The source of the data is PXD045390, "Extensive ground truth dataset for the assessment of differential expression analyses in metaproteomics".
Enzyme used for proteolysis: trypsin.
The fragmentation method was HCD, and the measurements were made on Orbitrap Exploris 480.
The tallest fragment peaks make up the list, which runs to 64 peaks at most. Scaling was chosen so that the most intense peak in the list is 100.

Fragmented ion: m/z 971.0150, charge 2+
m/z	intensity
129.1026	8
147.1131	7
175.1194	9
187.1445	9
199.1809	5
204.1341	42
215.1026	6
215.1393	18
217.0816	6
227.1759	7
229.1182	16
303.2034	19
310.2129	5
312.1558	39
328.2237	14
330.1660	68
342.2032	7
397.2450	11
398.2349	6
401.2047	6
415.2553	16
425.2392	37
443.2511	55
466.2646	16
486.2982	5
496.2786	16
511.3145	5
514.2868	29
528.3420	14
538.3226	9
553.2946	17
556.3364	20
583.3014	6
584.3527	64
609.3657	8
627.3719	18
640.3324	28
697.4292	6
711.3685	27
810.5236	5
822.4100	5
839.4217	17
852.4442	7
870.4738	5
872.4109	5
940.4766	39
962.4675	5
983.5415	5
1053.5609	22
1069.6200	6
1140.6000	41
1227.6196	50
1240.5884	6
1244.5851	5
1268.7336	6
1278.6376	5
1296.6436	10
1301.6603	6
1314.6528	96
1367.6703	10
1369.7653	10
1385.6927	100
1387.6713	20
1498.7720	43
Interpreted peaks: y1 +K at 147.1131 | y2 +G at 204.1341 | y3 +V at 303.2034 | y4 +Y at 466.2646 | y5 +S at 553.2946 | y6 +S at 640.3324 | y7 +A at 711.3685 | y8 +Q at 839.4217 | y9 +T at 940.4766 | y10 +L at 1053.5609 | y11 +S at 1140.6000 | y12 +S at 1227.6196 | y13 +S at 1314.6528 | y14 +A at 1385.6927 | y15 +L at 1498.7720 | b2 +LD at 229.1182 | b3 +T at 330.1660 | b4 +L at 443.2511 | b5 +L at 556.3364 | b6 +A at 627.3719 | y1-H2O at 129.1026 | y8-NH3 at 822.4100 | y13-H2O at 1296.6436 | y14-H2O at 1367.6703 | b3-H2O at 312.1558 | b4-H2O at 425.2392 | b5-H2O at 538.3226 | b6-H2O at 609.3657 | b10-H2O at 983.5415 | a4 at 415.2553 | a5 at 528.3420 | TL-CO internal at 187.1445 | LL-CO internal at 199.1809 | TL internal at 215.1393 | DT internal at 217.0816 | LL internal at 227.1759 | TLL-H2O internal at 310.2129 | TLL internal at 328.2237
Best hit: LDTLLASSSLTQASSYVGK
Confidence in the match: confident, 99%
Calculated mass: 1940.0102 Da
Matched intensity: 78%
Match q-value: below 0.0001
Order not shown by the fragments: L1-D2